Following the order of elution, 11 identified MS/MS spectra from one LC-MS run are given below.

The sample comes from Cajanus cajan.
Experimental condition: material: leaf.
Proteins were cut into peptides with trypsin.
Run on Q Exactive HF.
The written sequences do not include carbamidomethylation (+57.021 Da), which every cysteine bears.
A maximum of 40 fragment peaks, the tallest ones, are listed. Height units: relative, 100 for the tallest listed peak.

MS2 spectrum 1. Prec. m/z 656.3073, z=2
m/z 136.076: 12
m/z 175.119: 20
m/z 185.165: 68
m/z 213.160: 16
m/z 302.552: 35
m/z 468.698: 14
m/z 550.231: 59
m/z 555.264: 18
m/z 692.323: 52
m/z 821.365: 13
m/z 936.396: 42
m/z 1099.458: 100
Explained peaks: 136.076 = imm. Y | 175.119 = y_1 | 185.165 = a_2 | 213.160 = b_2 | 468.698 = y_7²⁺ | 550.231 = y_8²⁺ | 555.264 = y_4 | 692.323 = y_5 | 821.365 = y_6 | 936.396 = y_7 | 1099.458 = y_8
Putative IDs:
1) IVYDEHNHER (confidence 99%)
Monoisotopic mass: 1310.6004 Da
Error: -0.2 ppm

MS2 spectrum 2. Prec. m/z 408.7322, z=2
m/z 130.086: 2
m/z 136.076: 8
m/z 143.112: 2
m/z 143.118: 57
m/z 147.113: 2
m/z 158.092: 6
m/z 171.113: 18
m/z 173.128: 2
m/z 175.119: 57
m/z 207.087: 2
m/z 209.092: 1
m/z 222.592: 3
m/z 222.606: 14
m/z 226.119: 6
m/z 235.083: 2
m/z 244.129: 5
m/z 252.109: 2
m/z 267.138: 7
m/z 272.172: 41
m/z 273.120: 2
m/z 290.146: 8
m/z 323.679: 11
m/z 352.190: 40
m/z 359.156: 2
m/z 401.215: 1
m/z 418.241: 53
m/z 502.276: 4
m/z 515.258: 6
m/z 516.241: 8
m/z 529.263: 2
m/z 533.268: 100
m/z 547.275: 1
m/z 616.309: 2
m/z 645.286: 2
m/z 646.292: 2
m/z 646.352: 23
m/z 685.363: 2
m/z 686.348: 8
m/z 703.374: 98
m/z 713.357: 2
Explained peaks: 143.118 = a_2 | 158.092 = y_1-NH3 | 171.113 = b_2 | 175.119 = y_1 | 244.129 = DK internal | 267.138 = y_4²⁺ | 273.120 = y_2-NH3 | 290.146 = y_2 | 323.679 = y_5²⁺ | 352.190 = y_6²⁺ | 359.156 = DKD internal | 401.215 = y_3-NH3 | 418.241 = y_3 | 515.258 = y_4-H2O | 516.241 = y_4-NH3 | 533.268 = y_4 | 646.352 = y_5 | 685.363 = y_6-H2O | 686.348 = y_6-NH3 | 703.374 = y_6
Putative IDs:
1) LGIDKDR (confidence 99%)
Monoisotopic mass: 815.4501 Da
Error: -0.3 ppm

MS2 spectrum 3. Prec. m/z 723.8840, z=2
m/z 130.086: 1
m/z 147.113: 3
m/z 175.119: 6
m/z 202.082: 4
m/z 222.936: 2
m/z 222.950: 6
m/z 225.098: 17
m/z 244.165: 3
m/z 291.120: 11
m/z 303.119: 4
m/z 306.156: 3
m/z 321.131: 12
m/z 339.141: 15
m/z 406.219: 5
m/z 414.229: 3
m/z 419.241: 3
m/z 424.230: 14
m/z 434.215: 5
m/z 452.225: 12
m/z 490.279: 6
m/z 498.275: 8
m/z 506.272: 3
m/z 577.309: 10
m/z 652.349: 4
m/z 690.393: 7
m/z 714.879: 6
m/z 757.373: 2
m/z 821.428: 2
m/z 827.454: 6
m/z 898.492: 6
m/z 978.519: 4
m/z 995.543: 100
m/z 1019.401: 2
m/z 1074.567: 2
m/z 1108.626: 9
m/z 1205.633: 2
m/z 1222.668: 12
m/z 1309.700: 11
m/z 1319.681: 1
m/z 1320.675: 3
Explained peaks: 175.119 = y_1 | 202.082 = SN internal | 225.098 = b_2 | 306.156 = PAH internal | 321.131 = b_3-H2O | 339.141 = b_3 | 414.229 = y_7²⁺ | 419.241 = IPAH internal | 424.230 = a_4 | 434.215 = b_4-H2O | 452.225 = b_4 | 490.279 = y_4 | 498.275 = y_9²⁺ | 506.272 = PAHIS internal | 577.309 = y_5 | 690.393 = y_6 | 714.879 = precursor-H2O²⁺ | 757.373 = b_7 | 827.454 = y_7 | 898.492 = y_8 | 978.519 = y_9-NH3 | 995.543 = y_9 | 1108.626 = y_10 | 1205.633 = y_11-NH3 | 1222.668 = y_11 | 1309.700 = y_12
Putative IDs:
1) HSNIPAHISPAFR (confidence 99%)
Monoisotopic mass: 1445.7528 Da
Error: +0.5 ppm

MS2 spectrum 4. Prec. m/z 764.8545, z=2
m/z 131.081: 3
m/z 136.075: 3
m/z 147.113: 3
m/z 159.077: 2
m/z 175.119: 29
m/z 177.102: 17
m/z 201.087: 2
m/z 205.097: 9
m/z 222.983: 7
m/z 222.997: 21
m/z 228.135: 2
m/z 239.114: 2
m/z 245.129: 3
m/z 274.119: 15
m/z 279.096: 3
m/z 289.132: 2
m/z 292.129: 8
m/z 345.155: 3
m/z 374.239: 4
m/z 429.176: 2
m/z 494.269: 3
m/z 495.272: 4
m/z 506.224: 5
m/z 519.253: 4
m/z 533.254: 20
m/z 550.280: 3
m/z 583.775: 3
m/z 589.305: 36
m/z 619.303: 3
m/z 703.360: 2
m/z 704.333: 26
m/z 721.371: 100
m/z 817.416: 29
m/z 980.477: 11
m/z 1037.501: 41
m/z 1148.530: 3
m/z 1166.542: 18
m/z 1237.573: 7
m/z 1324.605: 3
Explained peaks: 131.081 = SA-CO internal | 136.075 = imm. Y | 159.077 = SA internal | 175.119 = y_1 | 177.102 = a_2 | 201.087 = AE internal | 205.097 = b_2 | 274.119 = b_3-H2O | 292.129 = b_3 | 345.155 = b_4-H2O | 519.253 = y_9²⁺ | 583.775 = y_10²⁺ | 589.305 = y_5 | 704.333 = y_6 | 817.416 = y_7 | 980.477 = y_8 | 1037.501 = y_9 | 1148.530 = y_10-H2O | 1166.542 = y_10 | 1237.573 = y_11 | 1324.605 = y_12
Putative IDs:
1) GFSAEGYIDGKNDR (confidence 99%)
Monoisotopic mass: 1527.6954 Da
Error: -0.6 ppm

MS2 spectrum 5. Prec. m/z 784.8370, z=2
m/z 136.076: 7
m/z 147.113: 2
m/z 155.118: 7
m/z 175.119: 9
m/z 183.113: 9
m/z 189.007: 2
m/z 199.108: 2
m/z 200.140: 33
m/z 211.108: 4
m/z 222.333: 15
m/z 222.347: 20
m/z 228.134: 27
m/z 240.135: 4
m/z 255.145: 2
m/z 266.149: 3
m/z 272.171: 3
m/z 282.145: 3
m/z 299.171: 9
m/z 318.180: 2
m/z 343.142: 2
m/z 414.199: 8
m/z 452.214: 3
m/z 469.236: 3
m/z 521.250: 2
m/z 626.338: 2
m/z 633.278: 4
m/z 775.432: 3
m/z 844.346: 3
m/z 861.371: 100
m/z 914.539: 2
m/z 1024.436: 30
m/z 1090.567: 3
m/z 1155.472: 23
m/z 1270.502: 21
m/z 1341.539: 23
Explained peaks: 136.076 = imm. Y | 175.119 = y_1 | 200.140 = a_2 | 211.108 = b_2-NH3 | 228.134 = b_2 | 255.145 = y_2-NH3 | 272.171 = y_2 | 282.145 = b_3-NH3 | 299.171 = b_3 | 343.142 = PMN internal | 414.199 = b_4 | 633.278 = y_5 | 844.346 = y_7-NH3 | 861.371 = y_7 | 1024.436 = y_8 | 1155.472 = y_9 | 1270.502 = y_10 | 1341.539 = y_11
Putative IDs:
1) NLADMYPMNCSPR (confidence 99%)
Monoisotopic mass: 1567.6582 Da
Error: +0.8 ppm

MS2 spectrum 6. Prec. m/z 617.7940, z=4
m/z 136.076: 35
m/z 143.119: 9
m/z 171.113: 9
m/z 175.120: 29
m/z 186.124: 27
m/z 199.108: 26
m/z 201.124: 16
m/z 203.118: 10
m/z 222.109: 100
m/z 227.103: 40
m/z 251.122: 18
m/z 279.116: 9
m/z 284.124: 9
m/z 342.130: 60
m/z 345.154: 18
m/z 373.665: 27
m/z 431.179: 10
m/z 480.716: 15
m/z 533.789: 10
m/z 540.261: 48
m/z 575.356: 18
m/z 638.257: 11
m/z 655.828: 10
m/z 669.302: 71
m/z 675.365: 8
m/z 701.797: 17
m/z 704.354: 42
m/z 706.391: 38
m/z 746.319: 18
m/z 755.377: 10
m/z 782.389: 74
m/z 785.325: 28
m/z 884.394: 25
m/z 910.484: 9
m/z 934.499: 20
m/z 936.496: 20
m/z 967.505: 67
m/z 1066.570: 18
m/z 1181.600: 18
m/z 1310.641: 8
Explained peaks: 171.113 = TP-CO internal | 175.120 = y_1 | 186.124 = GK internal | 199.108 = TP internal | 227.103 = PE internal | 251.122 = FM-CO internal | 279.116 = FM internal | 342.130 = PED internal | 345.154 = b_6²⁺ | 373.665 = b_7²⁺ | 480.716 = b_9²⁺ | 533.789 = y_9²⁺ | 540.261 = y_4 | 655.828 = y_11²⁺ | 669.302 = y_5 | 701.797 = b_13²⁺ | 704.354 = y_12²⁺ | 746.319 = b_7 | 782.389 = y_6 | 910.484 = y_7 | 967.505 = y_8 | 1066.570 = y_9 | 1181.600 = y_10 | 1310.641 = y_11
Putative IDs:
1) VDHEAHGVDTPEDVGKIESFMR (confidence 99%)
Monoisotopic mass: 2467.1438 Da
Error: +1.3 ppm

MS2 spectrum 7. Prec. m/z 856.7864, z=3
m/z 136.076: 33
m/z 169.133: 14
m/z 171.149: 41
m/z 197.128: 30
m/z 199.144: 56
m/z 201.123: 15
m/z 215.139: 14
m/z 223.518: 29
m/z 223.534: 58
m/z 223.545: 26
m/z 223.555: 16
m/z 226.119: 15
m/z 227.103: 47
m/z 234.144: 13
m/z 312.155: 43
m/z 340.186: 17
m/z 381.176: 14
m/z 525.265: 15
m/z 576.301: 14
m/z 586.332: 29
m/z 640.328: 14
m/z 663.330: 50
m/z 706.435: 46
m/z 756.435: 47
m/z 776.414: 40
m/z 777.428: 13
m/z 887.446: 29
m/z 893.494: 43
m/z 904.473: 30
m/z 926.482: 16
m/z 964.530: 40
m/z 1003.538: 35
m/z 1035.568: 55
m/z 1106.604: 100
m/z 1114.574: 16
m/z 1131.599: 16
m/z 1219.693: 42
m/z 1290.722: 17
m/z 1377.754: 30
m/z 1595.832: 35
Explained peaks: 171.149 = a_2 | 199.144 = b_2 | 234.144 = y_2 | 312.155 = PVD internal | 340.186 = PEL internal | 576.301 = y_5 | 640.328 = PVDSIQ internal | 663.330 = y_6 | 776.414 = y_7 | 887.446 = y_8-NH3 | 904.473 = y_8 | 926.482 = b_9 | 1003.538 = y_9 | 1114.574 = y_10-NH3 | 1131.599 = y_10
Putative IDs:
1) VVVDSSPELPVDSIQVQISNVESK (confidence 90%)
Monoisotopic mass: 2567.3330 Da
Error: +1.7 ppm

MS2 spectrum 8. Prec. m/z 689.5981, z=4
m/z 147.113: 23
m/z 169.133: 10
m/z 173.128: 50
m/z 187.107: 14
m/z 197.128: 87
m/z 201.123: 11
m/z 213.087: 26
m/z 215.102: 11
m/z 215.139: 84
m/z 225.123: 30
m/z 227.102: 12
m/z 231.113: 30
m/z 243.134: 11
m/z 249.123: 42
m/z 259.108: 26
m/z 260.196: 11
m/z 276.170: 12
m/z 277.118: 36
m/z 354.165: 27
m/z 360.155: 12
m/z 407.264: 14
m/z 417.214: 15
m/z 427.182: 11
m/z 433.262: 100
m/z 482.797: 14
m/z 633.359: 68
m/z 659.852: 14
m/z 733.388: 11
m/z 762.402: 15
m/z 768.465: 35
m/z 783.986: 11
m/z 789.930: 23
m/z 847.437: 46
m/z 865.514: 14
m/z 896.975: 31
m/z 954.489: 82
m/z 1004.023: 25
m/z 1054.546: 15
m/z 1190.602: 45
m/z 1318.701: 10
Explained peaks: 147.113 = y_1 | 173.128 = TV-CO internal | 187.107 = VD-CO internal | 201.123 = TV internal | 215.102 = VD internal | 215.139 = a_2 | 225.123 = b_2-H2O | 227.102 = EP internal | 243.134 = b_2 | 249.123 = EF-CO internal | 259.108 = EF-H2O internal | 260.196 = y_2 | 276.170 = FK internal | 277.118 = EF internal | 354.165 = b_3-H2O | 407.264 = y_3 | 633.359 = y_5 | 659.852 = y_11²⁺ | 733.388 = y_12²⁺ | 762.402 = y_6 | 789.930 = y_13²⁺ | 847.437 = y_14²⁺ | 896.975 = y_15²⁺ | 954.489 = y_16²⁺ | 1004.023 = y_17²⁺ | 1054.546 = y_18²⁺ | 1190.602 = y_10 | 1318.701 = y_11
Putative IDs:
1) EIEFETVDVDLFKGENKEPEFLK (confidence 99%)
Monoisotopic mass: 2754.3640 Da
Error: -0.3 ppm

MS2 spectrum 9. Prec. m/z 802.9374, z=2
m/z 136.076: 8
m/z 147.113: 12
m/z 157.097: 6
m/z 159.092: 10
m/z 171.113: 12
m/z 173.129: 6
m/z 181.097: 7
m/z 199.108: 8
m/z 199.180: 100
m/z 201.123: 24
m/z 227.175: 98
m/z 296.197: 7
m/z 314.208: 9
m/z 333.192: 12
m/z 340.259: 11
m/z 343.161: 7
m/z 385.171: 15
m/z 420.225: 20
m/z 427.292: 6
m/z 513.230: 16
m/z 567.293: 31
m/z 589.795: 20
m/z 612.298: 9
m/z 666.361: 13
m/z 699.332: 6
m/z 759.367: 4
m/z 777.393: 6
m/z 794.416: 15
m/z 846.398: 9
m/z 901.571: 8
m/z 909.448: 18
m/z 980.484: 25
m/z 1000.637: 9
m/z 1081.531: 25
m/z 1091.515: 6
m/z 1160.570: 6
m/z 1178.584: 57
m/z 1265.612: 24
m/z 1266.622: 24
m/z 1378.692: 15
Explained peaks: 147.113 = y_1 | 159.092 = imm. W | 171.113 = PT-CO internal | 173.129 = LS-CO internal | 181.097 = PT-H2O internal | 199.108 = PT internal | 199.180 = a_2 | 201.123 = LS internal | 227.175 = b_2 | 296.197 = LLS-H2O internal | 314.208 = LLS internal | 333.192 = y_2 | 340.259 = b_3 | 343.161 = DQV internal | 385.171 = PTAD internal | 420.225 = y_3 | 427.292 = b_4 | 513.230 = PTADQ internal | 567.293 = y_4 | 589.795 = y_10²⁺ | 612.298 = PTADQV internal | 666.361 = y_5 | 777.393 = y_6-NH3 | 794.416 = y_6 | 909.448 = y_7 | 980.484 = y_8 | 1081.531 = y_9 | 1160.570 = y_10-H2O | 1178.584 = y_10 | 1265.612 = y_11 | 1266.622 = y_11+i | 1378.692 = y_12
Putative IDs:
1) LLLSPTADQVFSWK (confidence 99%)
Monoisotopic mass: 1603.8610 Da
Error: -0.5 ppm

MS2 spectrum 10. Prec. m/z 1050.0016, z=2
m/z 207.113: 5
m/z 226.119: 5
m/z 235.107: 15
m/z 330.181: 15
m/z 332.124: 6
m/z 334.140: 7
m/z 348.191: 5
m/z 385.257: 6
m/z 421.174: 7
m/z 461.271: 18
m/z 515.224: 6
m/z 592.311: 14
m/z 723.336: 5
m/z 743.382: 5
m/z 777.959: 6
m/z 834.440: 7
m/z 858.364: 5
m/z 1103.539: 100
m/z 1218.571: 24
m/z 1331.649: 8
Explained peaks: 207.113 = SF-CO internal | 235.107 = SF internal | 330.181 = b_3-H2O | 334.140 = FAD internal | 348.191 = b_3 | 421.174 = SFAD internal | 461.271 = y_4 | 592.311 = y_5 | 834.440 = y_7 | 1103.539 = y_10 | 1218.571 = y_11 | 1331.649 = y_12
Putative IDs:
1) ISFADSFIDPGDEIMSQVK (confidence 90%)
Monoisotopic mass: 2097.9929 Da
Error: -2.0 ppm

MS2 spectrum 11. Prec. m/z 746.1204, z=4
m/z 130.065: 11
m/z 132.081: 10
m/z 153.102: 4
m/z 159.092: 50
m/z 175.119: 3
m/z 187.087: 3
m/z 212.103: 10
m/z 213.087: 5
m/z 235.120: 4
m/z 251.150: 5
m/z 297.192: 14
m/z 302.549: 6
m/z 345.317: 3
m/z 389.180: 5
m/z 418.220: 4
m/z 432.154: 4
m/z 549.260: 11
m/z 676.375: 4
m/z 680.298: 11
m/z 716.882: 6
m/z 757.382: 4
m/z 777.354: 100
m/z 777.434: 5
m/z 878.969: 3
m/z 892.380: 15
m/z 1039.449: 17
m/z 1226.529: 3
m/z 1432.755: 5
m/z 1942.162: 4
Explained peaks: 159.092 = imm. W | 175.119 = y_1 | 212.103 = NP internal | 213.087 = PD internal | 235.120 = PH internal | 251.150 = HL internal | 389.180 = y_6²⁺ | 418.220 = y_3 | 549.260 = y_4 | 676.375 = b_6 | 680.298 = y_5 | 716.882 = b_13²⁺ | 777.354 = y_6 | 878.969 = b_17²⁺ | 892.380 = y_7 | 1039.449 = y_8 | 1432.755 = b_13
Putative IDs:
1) LPHLTNPKPDVGYPGGLWFDPMMWGR (confidence 90%)
Monoisotopic mass: 2980.4517 Da
Error: +0.3 ppm